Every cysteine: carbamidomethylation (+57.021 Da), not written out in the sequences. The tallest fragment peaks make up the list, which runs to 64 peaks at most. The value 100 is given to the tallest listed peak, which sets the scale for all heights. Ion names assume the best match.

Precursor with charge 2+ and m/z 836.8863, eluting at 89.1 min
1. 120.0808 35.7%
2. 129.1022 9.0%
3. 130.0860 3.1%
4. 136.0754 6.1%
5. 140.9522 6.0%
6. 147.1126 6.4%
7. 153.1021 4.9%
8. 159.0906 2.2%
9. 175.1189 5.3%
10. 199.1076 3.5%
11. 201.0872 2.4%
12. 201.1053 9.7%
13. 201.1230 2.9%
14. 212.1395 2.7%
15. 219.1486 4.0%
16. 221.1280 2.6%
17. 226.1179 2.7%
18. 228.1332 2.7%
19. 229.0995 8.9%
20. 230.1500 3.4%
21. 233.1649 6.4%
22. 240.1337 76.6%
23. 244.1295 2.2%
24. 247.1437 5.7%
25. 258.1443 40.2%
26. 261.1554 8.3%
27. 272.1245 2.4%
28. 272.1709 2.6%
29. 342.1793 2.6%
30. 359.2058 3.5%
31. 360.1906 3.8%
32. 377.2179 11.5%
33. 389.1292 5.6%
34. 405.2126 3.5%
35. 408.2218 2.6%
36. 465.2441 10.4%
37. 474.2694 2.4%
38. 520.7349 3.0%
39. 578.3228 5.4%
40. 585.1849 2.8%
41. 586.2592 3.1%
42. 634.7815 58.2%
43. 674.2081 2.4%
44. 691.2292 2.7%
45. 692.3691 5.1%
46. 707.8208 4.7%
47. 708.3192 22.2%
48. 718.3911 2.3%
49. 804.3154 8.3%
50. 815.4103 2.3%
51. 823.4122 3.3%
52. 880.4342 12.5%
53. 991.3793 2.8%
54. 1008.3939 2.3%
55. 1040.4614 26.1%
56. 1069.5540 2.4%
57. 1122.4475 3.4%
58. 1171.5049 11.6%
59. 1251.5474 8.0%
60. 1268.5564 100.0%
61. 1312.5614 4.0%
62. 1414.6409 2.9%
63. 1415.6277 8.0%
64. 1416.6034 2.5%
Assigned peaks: 120.08 is Imm-F | 129.10 is y(1)-18 | 130.09 is y(1)-17 | 147.11 is y(1) | 201.11 is int(PM-28) | 201.12 is int(SL) | 228.13 is int(NL) | 229.10 is int(PM) | 230.15 is a(3) | 240.13 is b(3)-18 | 244.13 is y(2)-17 | 258.14 is b(3) | 261.16 is y(2) | 377.22 is a(4) | 389.13 is int(PMC) | 405.21 is b(4) | 408.22 is y(3) | 465.24 is y(4) | 520.73 is y(9)(2+) | 578.32 is y(5) | 586.26 is y(10)(2+) | 634.78 is y(11)(2+) | 692.37 is y(6) | 708.32 is y(12)(2+) | 823.41 is y(7) | 880.43 is y(8) | 1040.46 is y(9) | 1171.50 is y(10) | 1268.56 is y(11) | 1415.63 is y(12)
Match: GSLFPMCGMNLGFNK
Certainty: very strong, 99%
PTMs: only the fixed ones; Formula: C73H113N19O20S3; Error: +0.5 ppm; Bond coverage: 12 of 14; Measured neutral mass: 1671.758 Da; Order not shown by the fragments: G1-L3

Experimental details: Sampled organism(s): Marchantia polymorpha. Experimental condition: run type: fraction series; material: thallus with rhizoids; pooled conditions: Tak-1, Tak-2, Mpfer-1, Mpmri-1; extract: strong cation exchange fractionation; fraction: SCX fraction 8. Proteins were digested with trypsin. Which instrument and fragmentation? Q Exactive Plus and HCD.